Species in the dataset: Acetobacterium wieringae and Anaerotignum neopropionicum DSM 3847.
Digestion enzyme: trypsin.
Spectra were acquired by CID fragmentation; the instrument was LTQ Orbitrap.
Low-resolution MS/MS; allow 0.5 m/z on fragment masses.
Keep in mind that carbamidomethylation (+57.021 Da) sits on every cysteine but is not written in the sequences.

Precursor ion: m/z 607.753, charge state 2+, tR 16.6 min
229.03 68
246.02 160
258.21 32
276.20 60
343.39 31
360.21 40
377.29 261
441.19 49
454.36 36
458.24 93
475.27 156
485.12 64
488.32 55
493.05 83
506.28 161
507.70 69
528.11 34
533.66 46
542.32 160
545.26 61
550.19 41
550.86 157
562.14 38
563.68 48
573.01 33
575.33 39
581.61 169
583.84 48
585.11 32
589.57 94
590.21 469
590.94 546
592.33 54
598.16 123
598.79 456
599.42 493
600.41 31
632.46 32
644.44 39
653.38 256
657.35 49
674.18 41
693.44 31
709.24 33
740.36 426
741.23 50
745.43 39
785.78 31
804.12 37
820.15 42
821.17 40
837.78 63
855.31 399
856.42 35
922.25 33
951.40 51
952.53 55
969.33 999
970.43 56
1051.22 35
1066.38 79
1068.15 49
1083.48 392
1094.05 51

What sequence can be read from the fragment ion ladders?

The precursor's neutral mass is 1213.491 Da, given m/z 607.753 and charge 2+.

y series (read from the C-terminus; start 19.018, water plus a proton):
y2 276.20: +257.18 = a gap that may be A + W, or C(+57.02) + P, or E + K/Q, or R + T (this step gives no order)
y3 377.29: +101.09 = T
y4 506.28: +128.99 = E
y5 653.38: +147.10 = F
y6 740.36: +86.98 = S
y7 855.31: +114.95 = D
y8 969.33: +114.02 = N
y9 1083.48: +114.15 = N
Last y ion to whole peptide (MH+): 131.02 = M

b series from the N-terminal end, starting value H+ (1.007):
b2 246.02: +245.01 = a gap that may be M + N (this step gives no order)
b4 475.27: +229.25 = a gap that may be D + N, or K/Q + T (this step gives no order)
b5 562.14: +86.87 = S
b6 709.24: +147.10 = F

The steps fix MNNDSFET<gap 257.18>, where a mass stands for residues that they leave open.

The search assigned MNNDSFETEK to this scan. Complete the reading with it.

257.18 = EK (calculated 257.138)
The peptide's calculated mass is 1213.492 Da.

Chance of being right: 99%
Interpreted peaks:
| m/z | ion |
|---|---|
| 229.03 | b2-NH3 |
| 246.02 | b2 |
| 258.21 | y2-H2O |
| 276.20 | y2 |
| 377.29 | y3 |
| 458.24 | b4-NH3 |
| 475.27 | b4 |
| 488.32 | y4-H2O |
| 506.28 | y4 |
| 542.32 | y9^2 |
| 545.26 | b5-NH3 |
| 562.14 | b5 |
| 598.79 | precursor-H2O^2 |
| 653.38 | y5 |
| 709.24 | b6 |
| 740.36 | y6 |
| 741.23 | y6 isotope |
| 855.31 | y7 |
| 856.42 | y7 isotope |
| 922.25 | b8-NH3 |
| 951.40 | y8-H2O |
| 969.33 | y8 |
| 970.43 | y8 isotope |
| 1066.38 | y9-NH3 |
| 1083.48 | y9 |